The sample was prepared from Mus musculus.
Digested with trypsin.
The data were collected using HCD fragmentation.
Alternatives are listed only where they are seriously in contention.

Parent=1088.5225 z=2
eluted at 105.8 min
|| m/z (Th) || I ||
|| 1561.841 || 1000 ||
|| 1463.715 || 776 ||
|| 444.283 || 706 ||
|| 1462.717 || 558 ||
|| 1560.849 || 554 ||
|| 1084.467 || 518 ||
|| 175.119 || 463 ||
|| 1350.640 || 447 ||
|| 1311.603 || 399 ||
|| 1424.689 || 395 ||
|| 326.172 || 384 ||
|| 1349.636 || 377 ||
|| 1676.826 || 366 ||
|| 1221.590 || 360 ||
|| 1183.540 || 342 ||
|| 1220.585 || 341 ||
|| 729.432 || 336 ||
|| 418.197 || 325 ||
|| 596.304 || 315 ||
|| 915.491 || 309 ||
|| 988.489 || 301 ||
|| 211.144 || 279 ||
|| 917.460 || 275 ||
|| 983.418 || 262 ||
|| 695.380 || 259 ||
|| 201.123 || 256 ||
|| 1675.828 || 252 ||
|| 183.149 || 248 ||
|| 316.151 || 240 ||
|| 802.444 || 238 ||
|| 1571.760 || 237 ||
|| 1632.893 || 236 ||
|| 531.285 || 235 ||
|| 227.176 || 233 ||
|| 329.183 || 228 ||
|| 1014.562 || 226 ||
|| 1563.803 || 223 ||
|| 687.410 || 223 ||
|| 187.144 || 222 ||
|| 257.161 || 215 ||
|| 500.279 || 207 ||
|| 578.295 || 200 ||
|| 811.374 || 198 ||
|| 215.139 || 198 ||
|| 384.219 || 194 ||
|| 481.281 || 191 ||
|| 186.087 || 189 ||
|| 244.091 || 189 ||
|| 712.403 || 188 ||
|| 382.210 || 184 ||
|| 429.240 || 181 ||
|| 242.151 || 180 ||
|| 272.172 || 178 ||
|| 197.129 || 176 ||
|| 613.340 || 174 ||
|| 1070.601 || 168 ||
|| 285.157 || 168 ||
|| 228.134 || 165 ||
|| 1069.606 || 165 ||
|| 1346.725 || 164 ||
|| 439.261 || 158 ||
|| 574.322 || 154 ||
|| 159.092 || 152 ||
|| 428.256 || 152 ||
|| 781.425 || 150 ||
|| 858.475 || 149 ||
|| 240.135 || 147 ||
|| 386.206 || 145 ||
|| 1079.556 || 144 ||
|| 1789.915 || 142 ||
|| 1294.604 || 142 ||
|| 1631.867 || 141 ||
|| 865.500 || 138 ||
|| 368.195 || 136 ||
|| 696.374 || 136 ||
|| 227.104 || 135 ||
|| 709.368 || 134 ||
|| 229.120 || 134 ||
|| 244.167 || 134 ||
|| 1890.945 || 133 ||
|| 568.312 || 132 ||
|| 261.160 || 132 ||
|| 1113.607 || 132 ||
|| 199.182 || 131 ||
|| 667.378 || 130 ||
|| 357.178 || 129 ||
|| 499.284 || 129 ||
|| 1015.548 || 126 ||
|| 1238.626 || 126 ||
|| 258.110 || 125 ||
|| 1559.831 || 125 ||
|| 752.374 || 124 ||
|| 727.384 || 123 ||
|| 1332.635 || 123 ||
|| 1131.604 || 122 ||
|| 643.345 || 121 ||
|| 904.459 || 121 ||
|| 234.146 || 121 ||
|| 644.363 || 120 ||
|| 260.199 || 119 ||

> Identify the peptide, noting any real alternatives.
1. TLQDFFLQVTGDFESIC(cam)R, 0.99

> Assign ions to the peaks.
1084.467 = y(9)+ | 175.119 = y(1)+ | 1311.603 = y(11)+ | 1424.689 = y(12)+ | 326.172 = b(3)-NH3+ | 1183.540 = y(10)+ | 983.418 = y(8)+ | 1571.760 = y(13)+ | 187.144 = a(2)+ | 811.374 = y(6)+ | 215.139 = b(2)+ | 197.129 = b(2)-H2O+ | 752.374 = b(6)+
Apparently also in the isolation window: GAGVTLNVLEMTADDLENALK [z=2] - 186.087 = b(3)+ | 260.199 = y(2)+ | 285.157 = b(4)+ | 386.206 = b(5)+ | 499.284 = b(6)+ | 574.322 = y(5)+ | 712.403 = b(8)+ | 917.460 = y(8)+ | 988.489 = y(9)+ | 1220.585 = y(11)+ | 1462.717 = y(13)+ | 1675.828 = y(15)+